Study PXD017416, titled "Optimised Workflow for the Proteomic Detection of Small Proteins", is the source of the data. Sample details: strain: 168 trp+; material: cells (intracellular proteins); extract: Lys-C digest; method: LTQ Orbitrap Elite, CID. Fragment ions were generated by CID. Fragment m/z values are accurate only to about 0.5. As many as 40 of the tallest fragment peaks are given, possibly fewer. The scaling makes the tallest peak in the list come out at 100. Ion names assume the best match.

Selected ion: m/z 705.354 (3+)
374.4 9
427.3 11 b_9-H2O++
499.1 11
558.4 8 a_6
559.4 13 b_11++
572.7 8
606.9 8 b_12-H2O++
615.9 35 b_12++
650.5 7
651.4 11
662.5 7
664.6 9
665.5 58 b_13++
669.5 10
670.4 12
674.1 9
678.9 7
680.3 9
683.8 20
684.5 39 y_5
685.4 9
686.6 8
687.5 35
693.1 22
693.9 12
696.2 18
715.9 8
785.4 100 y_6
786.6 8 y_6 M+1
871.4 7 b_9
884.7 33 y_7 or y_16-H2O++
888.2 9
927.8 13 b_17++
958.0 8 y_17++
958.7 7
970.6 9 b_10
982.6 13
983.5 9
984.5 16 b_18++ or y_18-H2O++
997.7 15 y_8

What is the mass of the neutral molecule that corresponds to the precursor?
M = (m/z − 1.00728) × 3 = 2113.040 Da.

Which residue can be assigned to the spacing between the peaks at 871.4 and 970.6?
The residue mass of valine (V) is 99.1, which matches the gap of 99.2.

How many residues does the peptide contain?
It contains 19 residues.

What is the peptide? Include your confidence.
KAEEAGVDAVM[+15.9949]LVTPYYNK
Posterior probability: 99%

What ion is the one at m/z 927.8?
The peak at m/z 927.8 is the ion b_17++, which here means the first 17 residues (KAEEAGVDAVMLVTPYY), charge 2+.

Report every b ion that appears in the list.
b9, b10, b11, b12, b13 and b17.

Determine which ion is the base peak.
The annotation at m/z 785.4 is y_6, which stands for the last 6 residues (TPYYNK), charge 1+.